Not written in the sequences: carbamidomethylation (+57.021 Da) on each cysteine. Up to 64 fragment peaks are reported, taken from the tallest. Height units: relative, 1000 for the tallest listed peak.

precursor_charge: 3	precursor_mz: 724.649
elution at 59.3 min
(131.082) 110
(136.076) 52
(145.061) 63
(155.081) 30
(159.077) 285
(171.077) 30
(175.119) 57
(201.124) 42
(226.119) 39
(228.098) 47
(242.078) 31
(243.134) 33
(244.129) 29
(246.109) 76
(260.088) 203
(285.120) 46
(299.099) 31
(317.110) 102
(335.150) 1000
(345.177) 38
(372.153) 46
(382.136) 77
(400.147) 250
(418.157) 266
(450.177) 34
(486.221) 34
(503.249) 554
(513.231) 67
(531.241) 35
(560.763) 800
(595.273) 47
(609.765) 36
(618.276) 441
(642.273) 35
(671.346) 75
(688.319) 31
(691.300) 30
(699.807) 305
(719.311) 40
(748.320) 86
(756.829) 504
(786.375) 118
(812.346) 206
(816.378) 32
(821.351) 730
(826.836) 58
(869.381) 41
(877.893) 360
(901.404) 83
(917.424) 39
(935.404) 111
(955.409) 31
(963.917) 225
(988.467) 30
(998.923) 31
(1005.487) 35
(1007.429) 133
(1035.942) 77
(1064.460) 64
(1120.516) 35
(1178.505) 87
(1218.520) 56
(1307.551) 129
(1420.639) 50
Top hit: TGSGDIENYN[+0.9840]DATQVRDCR
Match confidence: firm
Matched intensity: 87%
Matched peaks:
(131.082) 110 (a_2)
(136.076) 52 (immonium Y)
(145.061) 63 (int GS)
(155.081) 30 (n/a)
(159.077) 285 (b_2)
(171.077) 30 (n/a)
(175.119) 57 (y_1)
(201.124) 42 (n/a)
(226.119) 39 (n/a)
(228.098) 47 (b_3-H2O)
(242.078) 31 (int SGD-H2O)
(243.134) 33 (int IE)
(244.129) 29 (n/a)
(246.109) 76 (b_3)
(260.088) 203 (int SGD)
(285.120) 46 (b_4-H2O)
(299.099) 31 (n/a)
(317.110) 102 (int GSGD)
(335.150) 1000 (y_2)
(345.177) 38 (n/a)
(372.153) 46 (n/a)
(382.136) 77 (n/a)
(400.147) 250 (b_5-H2O)
(418.157) 266 (b_5)
(450.177) 34 (y_3)
(486.221) 34 (n/a)
(503.249) 554 (y_8^2)
(513.231) 67 (b_6-H2O)
(531.241) 35 (b_6)
(560.763) 800 (y_9^2)
(595.273) 47 (n/a)
(609.765) 36 (y_10-NH3^2)
(618.276) 441 (y_10^2)
(642.273) 35 (b_7-H2O)
(671.346) 75 (n/a)
(688.319) 31 (y_5-NH3)
(691.300) 30 (y_11-NH3^2)
(699.807) 305 (y_11^2)
(719.311) 40 (n/a)
(748.320) 86 (y_12-NH3^2)
(756.829) 504 (y_12^2)
(786.375) 118 (n/a)
(812.346) 206 (y_13-H2O^2)
(816.378) 32 (y_6-NH3)
(821.351) 730 (y_13^2)
(826.836) 58 (n/a)
(869.381) 41 (y_14-NH3^2)
(877.893) 360 (y_14^2)
(901.404) 83 (n/a)
(917.424) 39 (y_7-NH3)
(935.404) 111 (y_15^2)
(955.409) 31 (y_16-NH3^2)
(963.917) 225 (y_16^2)
(988.467) 30 (y_8-NH3)
(998.923) 31 (y_17-NH3^2)
(1005.487) 35 (y_8)
(1007.429) 133 (y_17^2)
(1035.942) 77 (y_18^2)
(1064.460) 64 (n/a)
(1120.516) 35 (y_9)
(1178.505) 87 (n/a)
(1218.520) 56 (y_10-NH3)
(1307.551) 129 (n/a)
(1420.639) 50 (n/a)

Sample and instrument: The sample material stems from Homo sapiens. Sample details: material: stimulated saliva; extract: LysC and trypsin digest; method: nano-LC C18 reversed phase, Q Exactive HF, top12 DDA HCD. The proteins were cleaved with trypsin. MS2 fragmentation method: HCD.